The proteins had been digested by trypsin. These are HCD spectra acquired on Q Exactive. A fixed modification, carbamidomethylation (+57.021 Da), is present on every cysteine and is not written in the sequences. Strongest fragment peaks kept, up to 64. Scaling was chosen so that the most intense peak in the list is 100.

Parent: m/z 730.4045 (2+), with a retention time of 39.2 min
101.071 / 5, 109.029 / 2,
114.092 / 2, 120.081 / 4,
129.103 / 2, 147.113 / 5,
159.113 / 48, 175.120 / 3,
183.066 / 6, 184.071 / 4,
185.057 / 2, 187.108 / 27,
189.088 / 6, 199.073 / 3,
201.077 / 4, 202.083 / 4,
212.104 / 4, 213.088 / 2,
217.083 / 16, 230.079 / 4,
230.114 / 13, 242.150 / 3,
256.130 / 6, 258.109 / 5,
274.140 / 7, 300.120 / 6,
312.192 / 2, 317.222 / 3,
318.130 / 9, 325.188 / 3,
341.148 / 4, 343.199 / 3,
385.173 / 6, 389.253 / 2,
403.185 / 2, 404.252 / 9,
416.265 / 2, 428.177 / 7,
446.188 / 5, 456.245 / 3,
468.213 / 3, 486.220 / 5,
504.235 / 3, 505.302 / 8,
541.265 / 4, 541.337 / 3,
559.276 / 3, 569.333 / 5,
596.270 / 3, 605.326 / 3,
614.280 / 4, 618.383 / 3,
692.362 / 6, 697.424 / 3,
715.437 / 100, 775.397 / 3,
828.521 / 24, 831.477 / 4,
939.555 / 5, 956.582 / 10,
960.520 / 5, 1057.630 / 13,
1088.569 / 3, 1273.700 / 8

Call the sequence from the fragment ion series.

The neutral mass calculated from the precursor m/z 730.4045 and charge 2+ is 1458.794 Da.

We read the y series from the C-terminus, starting from water plus a proton (19.018):
y1 147.113: +128.095 = K
y3 317.222: +170.109 = a gap that may be A + V, or G + L/I (this step gives no order)
y4 404.252: +87.030 = S
y5 505.302: +101.050 = T
y6 618.383: +113.081 = L/I
y7 715.437: +97.054 = P
y8 828.521: +113.084 = L/I
y9 956.582: +128.061 = Q
y10 1057.630: +101.048 = T
y12 1273.700: +216.070 = a gap that may be D + T, or E + S (this step gives no order)
From the last y ion to the whole peptide (MH+): 186.10 = a gap that may be S + V (this step gives no order)

b ions read from the N-terminal end; the starting point is a proton (1.007):
b2 187.108: +186.101 = a gap that may be S + V (this step gives no order)
b3 274.140: +87.032 = S
b4 403.185: +129.045 = E
b5 504.235: +101.050 = T

These singly charged ions give only part of the sequence: {186.101}SETQLPLTS{170.109}K. Leu and Ile weigh the same, so both are written L.

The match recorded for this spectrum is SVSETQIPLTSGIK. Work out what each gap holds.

SV weighs 186.100, for the gap of 186.101.
GI weighs 170.106, for the gap of 170.109.
Its calculated mass is 1458.793 Da, and the precursor gives 1458.794.

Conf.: near certain
Peak assignments: 147.113 y1 | 317.222 y3 | 404.252 y4 | 505.302 y5 | 618.383 y6 | 715.437 y7 | 828.521 y8 | 956.582 y9 | 1057.630 y10 | 1273.700 y12 | 187.108 b2 | 274.140 b3 | 403.185 b4 | 504.235 b5 | 129.103 y1-H2O | 697.424 y7-H2O | 939.555 y9-NH3 | 256.130 b3-H2O | 385.173 b4-H2O | 486.220 b5-H2O | 614.280 b6-H2O | 159.113 a2 | 189.088 internal TS | 199.073 internal SE-H2O | 212.104 internal TQ-H2O | 217.083 internal SE | 230.114 internal TQ | 242.150 internal QI | 300.120 internal SET-H2O | 312.192 internal PLT | 318.130 internal SET | 325.188 internal TQI-H2O | 343.199 internal TQI | 446.188 internal SETQ | 456.245 internal PLTSG | 569.333 internal PLTSGI | 101.071 imm. Q